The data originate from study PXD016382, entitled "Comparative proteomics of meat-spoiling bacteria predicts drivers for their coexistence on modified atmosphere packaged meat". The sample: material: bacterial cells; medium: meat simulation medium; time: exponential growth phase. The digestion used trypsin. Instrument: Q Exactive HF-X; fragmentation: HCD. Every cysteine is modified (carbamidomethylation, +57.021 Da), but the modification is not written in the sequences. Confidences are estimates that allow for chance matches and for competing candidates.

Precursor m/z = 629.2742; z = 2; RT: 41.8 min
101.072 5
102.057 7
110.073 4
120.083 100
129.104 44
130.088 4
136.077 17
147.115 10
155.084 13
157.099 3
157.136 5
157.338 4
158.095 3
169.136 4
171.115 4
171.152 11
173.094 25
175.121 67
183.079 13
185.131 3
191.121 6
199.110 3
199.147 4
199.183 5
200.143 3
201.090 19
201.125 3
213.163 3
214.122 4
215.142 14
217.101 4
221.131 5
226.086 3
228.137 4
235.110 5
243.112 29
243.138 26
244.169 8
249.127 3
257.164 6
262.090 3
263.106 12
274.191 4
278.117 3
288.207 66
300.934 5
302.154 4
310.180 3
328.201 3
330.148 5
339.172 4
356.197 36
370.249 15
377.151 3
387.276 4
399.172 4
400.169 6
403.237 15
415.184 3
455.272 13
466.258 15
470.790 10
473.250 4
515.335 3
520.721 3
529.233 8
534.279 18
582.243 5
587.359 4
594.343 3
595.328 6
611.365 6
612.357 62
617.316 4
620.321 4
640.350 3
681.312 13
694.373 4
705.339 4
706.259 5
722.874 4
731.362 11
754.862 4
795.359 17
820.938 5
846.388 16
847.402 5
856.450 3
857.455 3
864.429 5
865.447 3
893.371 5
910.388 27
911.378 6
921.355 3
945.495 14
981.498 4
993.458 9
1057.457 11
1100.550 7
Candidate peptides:
1) EAFDNM(ox)MDIR (prob. 99%)
PTMs: oxidation on M6 | Elemental formula: C51H80N14O19S2 | Monoisotopic mass: 1256.5166 Da | Explained intensity: 44% | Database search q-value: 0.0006 | Observed mass: 1256.534 Da | Order not fixed by the main ion series: E1-A2
Labelled peaks:
ion	m/z
a1	102.057
immonium F	120.083
y1-NH3	158.095
a2	173.094
y1	175.121
b2-H2O	183.079
b2	201.090
y2	288.207
b3-H2O	330.148
internal FDN	377.151
y3	403.237
y8-NH3++	520.721
y8++	529.233
y4	534.279
y5-CH4SO	617.316
y5	681.312
b6-H2O	706.259
y6-CH4SO	731.362
y6	795.359
y7-CH4SO	846.388
y7	910.388
y8-CH4SO	993.458
y8	1057.457